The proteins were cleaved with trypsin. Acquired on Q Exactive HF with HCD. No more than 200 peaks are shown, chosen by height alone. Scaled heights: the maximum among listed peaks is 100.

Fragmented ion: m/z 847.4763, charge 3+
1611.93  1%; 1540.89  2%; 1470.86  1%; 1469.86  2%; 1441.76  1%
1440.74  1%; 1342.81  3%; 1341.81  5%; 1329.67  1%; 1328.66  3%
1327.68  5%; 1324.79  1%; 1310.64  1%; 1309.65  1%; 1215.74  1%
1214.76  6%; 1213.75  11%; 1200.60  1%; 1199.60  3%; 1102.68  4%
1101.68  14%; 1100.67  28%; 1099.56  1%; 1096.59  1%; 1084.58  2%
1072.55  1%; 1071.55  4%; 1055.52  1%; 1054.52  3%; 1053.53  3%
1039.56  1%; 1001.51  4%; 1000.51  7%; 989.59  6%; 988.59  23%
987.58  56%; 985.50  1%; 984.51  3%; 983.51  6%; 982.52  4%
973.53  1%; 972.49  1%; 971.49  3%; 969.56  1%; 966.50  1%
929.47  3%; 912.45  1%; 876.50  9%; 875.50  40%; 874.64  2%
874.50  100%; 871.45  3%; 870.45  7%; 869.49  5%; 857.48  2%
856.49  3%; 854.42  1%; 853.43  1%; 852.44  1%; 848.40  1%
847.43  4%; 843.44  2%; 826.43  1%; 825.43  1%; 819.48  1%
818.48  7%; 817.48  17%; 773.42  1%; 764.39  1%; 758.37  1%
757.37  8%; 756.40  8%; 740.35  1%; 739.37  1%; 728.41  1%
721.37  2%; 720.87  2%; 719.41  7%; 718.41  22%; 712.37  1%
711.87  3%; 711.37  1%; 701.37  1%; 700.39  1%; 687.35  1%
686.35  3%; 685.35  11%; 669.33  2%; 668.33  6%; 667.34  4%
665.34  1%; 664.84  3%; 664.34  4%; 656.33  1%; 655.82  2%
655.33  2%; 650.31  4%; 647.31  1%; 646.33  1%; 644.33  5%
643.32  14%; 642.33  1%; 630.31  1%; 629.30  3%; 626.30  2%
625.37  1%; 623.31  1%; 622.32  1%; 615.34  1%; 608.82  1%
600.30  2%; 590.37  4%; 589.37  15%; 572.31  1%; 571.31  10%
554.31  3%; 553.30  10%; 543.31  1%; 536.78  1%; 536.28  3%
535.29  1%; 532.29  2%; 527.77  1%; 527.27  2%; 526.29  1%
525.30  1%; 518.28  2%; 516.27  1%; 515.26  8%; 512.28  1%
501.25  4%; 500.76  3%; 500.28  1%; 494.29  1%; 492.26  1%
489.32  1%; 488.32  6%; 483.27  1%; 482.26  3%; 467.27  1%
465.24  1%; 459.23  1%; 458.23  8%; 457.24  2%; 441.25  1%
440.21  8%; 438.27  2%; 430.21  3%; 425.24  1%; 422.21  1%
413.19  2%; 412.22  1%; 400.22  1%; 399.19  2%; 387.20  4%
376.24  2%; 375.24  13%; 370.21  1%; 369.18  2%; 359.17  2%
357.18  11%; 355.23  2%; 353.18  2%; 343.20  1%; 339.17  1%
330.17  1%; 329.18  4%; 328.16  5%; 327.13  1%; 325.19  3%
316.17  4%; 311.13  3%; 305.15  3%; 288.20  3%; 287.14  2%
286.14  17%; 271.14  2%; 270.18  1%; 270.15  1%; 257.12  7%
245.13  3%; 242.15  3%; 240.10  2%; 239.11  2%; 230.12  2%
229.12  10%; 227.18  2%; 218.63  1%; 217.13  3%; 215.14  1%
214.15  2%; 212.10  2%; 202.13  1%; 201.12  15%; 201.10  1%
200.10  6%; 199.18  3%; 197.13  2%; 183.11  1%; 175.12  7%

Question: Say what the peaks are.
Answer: 175.12 [y1 +R], 288.20 [y2 +L], 375.24 [y3 +S], 488.32 [y4 +L], 589.37 [y5 +T], 718.41 [y6 +E], 817.48 [y7 +V], 874.50 [y8 +G], 987.58 [y9 +I], 494.29 [y9 2+], 1100.67 [y10 +L], 1213.75 [y11 +L], 1341.81 [y12 +Q], 1469.86 [y13 +Q], 1540.89 [y14 +A], 229.12 [b2 +DL], 286.14 [b3 +G], 357.18 [b4 +A], 458.23 [b5 +T], 571.31 [b6 +L], 685.35 [b7 +N], 929.47 [b9 +PF], 1000.51 [b10 +A], 1071.55 [b11 +A], 1199.60 [b12 +Q], 1440.74 [b14 +QL], 700.39 [y6-H2O], 856.49 [y8-H2O], 857.48 [y8-NH3], 1324.79 [y12-NH3], 339.17 [b4-H2O], 440.21 [b5-H2O], 553.30 [b6-H2O], 667.34 [b7-H2O], 668.33 [b7-NH3], 764.39 [b8-H2O], 912.45 [b9-NH3], 1053.53 [b11-H2O], 1054.52 [b11-NH3], 1309.65 [b13-H2O], 1310.64 [b13-NH3], 201.12 [a2], 329.18 [a4], 543.31 [a6], 197.13 [int TL-H2O], 199.18 [int LL-CO], 200.10 [int AQ], 212.10 [int NP], 214.15 [int QL-CO], 215.14 [int TL], 217.13 [int PF-CO], 227.18 [int LL], 230.12 [int GAT], 242.15 [int QL], 245.13 [int PF], 257.12 [int QQ], 270.18 [int IGV], 271.14 [int AAQ], 316.17 [int PFA], 325.19 [int LNP], 328.16 [int AQQ], 330.17 [int VET], 343.20 [int LGAT], 355.23 [int QLL], 359.17 [int NPF], 370.21 [int QQL], 387.20 [int PFAA], 400.22 [int ATLN], 441.25 [int AQQL], 515.26 [int PFAAQ], 643.32 [int PFAAQQ], 202.13 [a2 M+1], 287.14 [b3 M+1], 376.24 [y3 M+1], 459.23 [b5 M+1], 489.32 [y4 M+1], 516.27 [int PFAAQ M+1], 554.31 [b6-H2O M+1], 572.31 [b6 M+1], 590.37 [y5 M+1], 644.33 [int PFAAQQ M+1], 669.33 [b7-NH3 M+1], 686.35 [b7 M+1], 687.35 [b7 M+2], 719.41 [y6 M+1], 818.48 [y7 M+1], 819.48 [y7 M+2], 875.50 [y8 M+1], 876.50 [y8 M+2], 988.59 [y9 M+1], 989.59 [y9 M+2], 1001.51 [b10 M+1], 1055.52 [b11-NH3 M+1], 1072.55 [b11 M+1], 1101.68 [y10 M+1], 1102.68 [y10 M+2], 1200.60 [b12 M+1], 1214.76 [y11 M+1], 1342.81 [y12 M+1], 1470.86 [y13 M+1]

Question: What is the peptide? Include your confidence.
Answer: DLGATLNPFAAQQLLIGVETLSLR
ID confidence: confident, 99%
Alternatives: none

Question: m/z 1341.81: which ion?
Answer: m/z 1341.81 = y12; the last 12 residues (QLLIGVETLSLR), charge 1+.